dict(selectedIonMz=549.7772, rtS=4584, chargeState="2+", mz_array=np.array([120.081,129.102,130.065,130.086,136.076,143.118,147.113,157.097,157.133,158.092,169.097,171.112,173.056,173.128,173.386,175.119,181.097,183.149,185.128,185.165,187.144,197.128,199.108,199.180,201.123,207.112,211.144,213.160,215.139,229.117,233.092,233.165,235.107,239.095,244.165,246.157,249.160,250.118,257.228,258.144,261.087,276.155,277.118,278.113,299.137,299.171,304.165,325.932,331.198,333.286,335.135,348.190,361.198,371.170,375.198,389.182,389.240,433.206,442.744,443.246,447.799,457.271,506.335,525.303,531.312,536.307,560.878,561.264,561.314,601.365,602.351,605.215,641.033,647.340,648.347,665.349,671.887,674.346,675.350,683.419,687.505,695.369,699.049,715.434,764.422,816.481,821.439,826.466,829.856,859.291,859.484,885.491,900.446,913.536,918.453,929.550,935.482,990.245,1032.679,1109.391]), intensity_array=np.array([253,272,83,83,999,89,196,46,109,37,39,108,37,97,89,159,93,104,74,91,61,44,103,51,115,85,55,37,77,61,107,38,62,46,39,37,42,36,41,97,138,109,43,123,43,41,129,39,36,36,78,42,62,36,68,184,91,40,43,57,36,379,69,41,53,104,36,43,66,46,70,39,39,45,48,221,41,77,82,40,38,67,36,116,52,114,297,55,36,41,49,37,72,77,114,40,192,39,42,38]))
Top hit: YNGVEFIEK
Confidence in the match: high, 99%
Molecular formula: C51H75N11O16
Precursor error: +0.5 ppm
Backbone bonds with an ion: 8 of 8
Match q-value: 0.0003
Neutral mass: 1097.540 Da
Order not fixed by the main ion series: none
Assigned peaks: immonium F = 120.08 | y1-H2O = 129.10 | y1-NH3 = 130.09 | immonium Y = 136.08 | y1 = 147.11 | a2 = 250.12 | y2-H2O = 258.14 | b2-NH3 = 261.09 | y2 = 276.16 | b2 = 278.11 | b3 = 335.14 | y3 = 389.24 | int(GVEF) = 433.21 | y4 = 536.31 | y5-H2O = 647.34 | y5 = 665.35 | y6 = 764.42 | y7 = 821.44 | y8-NH3 = 918.45 | y8 = 935.48

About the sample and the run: Recorded for this sample: organism: human gut microbiota; material: fecal microbes (stool). Proteins were proteolysed with trypsin. The instrument was Orbitrap Fusion, and the fragmentation method was HCD.